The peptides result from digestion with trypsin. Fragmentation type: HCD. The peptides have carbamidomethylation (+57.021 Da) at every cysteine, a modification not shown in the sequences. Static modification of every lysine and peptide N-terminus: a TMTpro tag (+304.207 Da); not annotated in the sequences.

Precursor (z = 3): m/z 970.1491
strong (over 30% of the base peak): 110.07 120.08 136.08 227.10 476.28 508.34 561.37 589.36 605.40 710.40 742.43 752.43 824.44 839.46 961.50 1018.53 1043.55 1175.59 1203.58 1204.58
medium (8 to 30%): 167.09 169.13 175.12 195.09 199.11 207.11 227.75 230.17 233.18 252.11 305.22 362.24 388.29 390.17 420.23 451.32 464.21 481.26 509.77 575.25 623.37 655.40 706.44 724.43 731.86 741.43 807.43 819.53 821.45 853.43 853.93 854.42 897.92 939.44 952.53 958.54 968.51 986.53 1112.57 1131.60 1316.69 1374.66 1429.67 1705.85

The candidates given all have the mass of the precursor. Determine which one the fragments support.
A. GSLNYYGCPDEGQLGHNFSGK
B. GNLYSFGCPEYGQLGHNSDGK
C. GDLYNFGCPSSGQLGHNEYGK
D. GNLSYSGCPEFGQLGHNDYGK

B

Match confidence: firm, 99%
Annotation: {"110.07": "imm(H)", "120.08": "imm(F)", "136.08": "imm(Y)", "167.09": "int. GH-CO", "195.09": "int. GH", "199.11": "int. PE-CO", "227.10": "int. PE", "252.11": "int. HN", "305.22": "whole tag", "362.24": "b1", "390.17": "int. PEY", "451.32": "y1", "476.28": "b2", "481.26": "y6(2+)", "508.34": "y2", "509.77": "y7(2+)", "561.37": "a3", "575.25": "int. PEYGQ", "589.36": "b3", "623.37": "y3", "710.40": "y4", "724.43": "a4", "731.86": "y11-NH3(2+)", "752.43": "b4", "807.43": "y5-NH3", "821.45": "b5-H2O", "824.44": "y5", "839.46": "b5", "853.43": "y13(2+)", "853.93": "y13(2+) 13C", "958.54": "a6", "961.50": "y6", "968.51": "b6-H2O", "986.53": "b6", "1018.53": "y7", "1043.55": "b7", "1131.60": "y8", "1175.59": "a8", "1203.58": "b8", "1204.58": "b8 13C", "1316.69": "y10", "1429.67": "b10", "1705.85": "y13"}